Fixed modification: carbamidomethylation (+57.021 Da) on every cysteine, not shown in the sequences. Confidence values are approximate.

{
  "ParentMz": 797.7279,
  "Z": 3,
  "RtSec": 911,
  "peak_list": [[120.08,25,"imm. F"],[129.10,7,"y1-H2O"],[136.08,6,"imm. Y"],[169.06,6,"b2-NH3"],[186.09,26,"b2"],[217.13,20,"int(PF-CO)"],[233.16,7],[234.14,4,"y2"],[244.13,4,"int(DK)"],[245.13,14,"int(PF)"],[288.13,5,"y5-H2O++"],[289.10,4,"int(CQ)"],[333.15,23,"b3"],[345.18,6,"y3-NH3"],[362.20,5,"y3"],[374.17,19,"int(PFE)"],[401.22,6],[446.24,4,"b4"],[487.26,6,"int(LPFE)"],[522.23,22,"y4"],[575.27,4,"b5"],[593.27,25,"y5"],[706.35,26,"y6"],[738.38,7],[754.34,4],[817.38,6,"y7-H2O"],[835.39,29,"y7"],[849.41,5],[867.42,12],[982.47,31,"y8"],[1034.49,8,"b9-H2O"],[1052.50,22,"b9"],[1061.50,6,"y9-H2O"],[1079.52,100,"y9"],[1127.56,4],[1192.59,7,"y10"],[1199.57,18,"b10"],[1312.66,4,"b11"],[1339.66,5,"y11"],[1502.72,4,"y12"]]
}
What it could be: {"ANFIEADKYFLPFELACQSK": "99%"}
Modified residues: only the fixed ones
Theoretical neutral mass: 2390.1617 Da
Share of listed intensity explained: 92%
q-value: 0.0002
Measured neutral mass: 2390.162 Da
Order taken from the database: A1-N2, A6-K8, S19-K20

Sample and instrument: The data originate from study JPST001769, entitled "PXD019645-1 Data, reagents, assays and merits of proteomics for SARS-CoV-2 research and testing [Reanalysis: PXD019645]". The peptides result from digestion with trypsin. Mass spectrometer: Orbitrap Fusion Lumos.